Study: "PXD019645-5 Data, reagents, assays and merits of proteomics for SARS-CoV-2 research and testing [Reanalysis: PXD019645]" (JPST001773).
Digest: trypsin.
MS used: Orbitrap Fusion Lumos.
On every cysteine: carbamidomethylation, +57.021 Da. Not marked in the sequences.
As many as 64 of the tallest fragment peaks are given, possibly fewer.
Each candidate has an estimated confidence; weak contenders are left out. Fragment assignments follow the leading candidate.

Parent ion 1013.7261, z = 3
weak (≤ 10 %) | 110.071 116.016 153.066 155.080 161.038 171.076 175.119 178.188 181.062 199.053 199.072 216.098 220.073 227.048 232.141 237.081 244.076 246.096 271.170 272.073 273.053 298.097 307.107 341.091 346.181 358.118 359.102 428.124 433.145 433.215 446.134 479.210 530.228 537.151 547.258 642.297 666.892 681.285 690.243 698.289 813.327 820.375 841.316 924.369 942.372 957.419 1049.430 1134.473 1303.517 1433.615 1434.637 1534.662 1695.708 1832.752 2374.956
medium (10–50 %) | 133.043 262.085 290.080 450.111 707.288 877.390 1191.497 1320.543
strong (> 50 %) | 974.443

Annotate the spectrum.
110.071,H immonium
133.043,a1
155.080,int(PG)
175.119,y1
216.098,int(SQ)
232.141,y2
262.085,a2
272.073,b2-H2O
290.080,b2
298.097,int(HC)
346.181,y3
433.215,y4
450.111,b3
479.210,y9-NH3^2
530.228,y5-NH3
537.151,b4
547.258,y5
707.288,y6
820.375,y7
877.390,y8
957.419,y9-NH3
974.443,y9
1134.473,y10
1191.497,y11
1303.517,y12-NH3
1320.543,y12
1433.615,y13
1534.662,y14
2374.956,y21

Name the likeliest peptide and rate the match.
CECSQGWNGEHCTIEGCPGLCNSNGR
Match probability: 0.99

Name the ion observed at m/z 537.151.
m/z 537.151 corresponds to b4, i.e. the first 4 residues (CECS), charge 1+.